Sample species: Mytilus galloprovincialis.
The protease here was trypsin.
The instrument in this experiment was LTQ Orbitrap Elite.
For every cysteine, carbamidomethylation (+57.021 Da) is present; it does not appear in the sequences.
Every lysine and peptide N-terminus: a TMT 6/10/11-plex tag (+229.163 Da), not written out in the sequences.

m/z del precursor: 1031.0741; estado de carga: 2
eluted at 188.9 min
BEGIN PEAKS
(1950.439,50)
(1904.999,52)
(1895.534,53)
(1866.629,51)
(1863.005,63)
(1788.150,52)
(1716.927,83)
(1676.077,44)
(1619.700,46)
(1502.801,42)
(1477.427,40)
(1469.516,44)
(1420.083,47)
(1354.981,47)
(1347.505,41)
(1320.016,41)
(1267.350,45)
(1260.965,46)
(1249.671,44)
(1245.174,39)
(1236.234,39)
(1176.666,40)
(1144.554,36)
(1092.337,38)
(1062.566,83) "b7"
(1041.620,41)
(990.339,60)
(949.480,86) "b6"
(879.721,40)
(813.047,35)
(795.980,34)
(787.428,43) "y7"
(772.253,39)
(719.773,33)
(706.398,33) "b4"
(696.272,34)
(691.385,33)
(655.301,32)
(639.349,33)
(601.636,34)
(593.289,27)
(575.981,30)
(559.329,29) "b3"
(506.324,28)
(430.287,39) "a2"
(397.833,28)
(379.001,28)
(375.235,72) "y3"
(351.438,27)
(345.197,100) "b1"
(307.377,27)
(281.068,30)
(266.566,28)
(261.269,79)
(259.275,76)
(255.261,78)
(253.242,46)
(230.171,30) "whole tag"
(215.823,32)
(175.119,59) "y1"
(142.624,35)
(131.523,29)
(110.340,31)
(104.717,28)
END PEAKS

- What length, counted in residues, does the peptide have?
  Peptide length = 16 residues.

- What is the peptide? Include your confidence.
  DITFNEIIVPTVDTVR
ID confidence: near certain
Competing matches: -